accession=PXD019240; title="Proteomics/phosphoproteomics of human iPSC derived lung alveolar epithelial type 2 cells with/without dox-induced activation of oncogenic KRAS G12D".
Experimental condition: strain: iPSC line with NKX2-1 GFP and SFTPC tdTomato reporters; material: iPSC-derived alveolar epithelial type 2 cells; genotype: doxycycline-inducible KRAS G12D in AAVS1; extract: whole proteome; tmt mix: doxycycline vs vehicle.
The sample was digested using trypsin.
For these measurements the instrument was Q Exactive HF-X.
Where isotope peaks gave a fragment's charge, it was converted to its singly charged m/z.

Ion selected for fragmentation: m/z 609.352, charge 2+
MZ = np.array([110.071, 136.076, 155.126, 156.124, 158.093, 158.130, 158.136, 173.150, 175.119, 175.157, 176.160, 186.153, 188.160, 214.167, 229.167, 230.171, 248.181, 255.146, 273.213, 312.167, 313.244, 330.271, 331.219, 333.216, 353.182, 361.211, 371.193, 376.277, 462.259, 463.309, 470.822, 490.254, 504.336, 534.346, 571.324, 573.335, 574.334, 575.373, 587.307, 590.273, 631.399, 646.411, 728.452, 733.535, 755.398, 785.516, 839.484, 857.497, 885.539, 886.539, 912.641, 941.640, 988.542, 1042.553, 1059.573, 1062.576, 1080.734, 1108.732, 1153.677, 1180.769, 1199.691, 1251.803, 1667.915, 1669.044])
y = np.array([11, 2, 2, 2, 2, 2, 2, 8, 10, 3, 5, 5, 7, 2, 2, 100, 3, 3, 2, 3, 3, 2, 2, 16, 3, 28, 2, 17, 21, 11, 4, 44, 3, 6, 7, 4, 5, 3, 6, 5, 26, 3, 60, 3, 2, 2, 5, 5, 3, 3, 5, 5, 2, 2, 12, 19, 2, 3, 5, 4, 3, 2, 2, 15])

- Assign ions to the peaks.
  230.17: tag ion
728.45: y5
490.25: b2
361.21: b1
631.40: y4
462.26: a2
376.28: y1
333.22: a1
463.31: y2
534.35: y3
587.31: b3
839.48: y6-H2O
857.50: y6
353.18: internal-PPAS
755.40: b5

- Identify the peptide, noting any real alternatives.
  (tmt)-MEPPASK(tmt) 99%

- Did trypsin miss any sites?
  No.

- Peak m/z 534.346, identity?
  m/z 534.346, ion y3, the last 3 residues (ASK), charge 1+.